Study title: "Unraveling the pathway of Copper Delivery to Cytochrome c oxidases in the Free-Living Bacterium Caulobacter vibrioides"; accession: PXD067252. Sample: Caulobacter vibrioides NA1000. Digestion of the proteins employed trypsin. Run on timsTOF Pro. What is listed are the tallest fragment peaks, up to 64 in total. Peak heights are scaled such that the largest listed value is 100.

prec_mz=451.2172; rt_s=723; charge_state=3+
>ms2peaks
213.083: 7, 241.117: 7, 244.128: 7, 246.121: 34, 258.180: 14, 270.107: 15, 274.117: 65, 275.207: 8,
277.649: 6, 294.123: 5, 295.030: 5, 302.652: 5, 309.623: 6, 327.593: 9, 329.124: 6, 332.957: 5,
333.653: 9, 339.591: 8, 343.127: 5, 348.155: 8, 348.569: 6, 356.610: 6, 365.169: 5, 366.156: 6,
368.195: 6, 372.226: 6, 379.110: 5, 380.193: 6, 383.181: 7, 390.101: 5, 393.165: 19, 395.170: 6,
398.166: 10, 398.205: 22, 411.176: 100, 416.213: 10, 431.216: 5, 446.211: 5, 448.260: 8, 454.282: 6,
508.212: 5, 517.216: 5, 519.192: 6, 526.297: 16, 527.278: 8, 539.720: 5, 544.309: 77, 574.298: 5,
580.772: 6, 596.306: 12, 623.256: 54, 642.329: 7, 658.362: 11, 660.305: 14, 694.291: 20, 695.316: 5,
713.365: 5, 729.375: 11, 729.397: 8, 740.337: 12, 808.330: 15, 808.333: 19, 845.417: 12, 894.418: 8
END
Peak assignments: none
Assignment: unassigned
Measured neutral mass: 1350.630 Da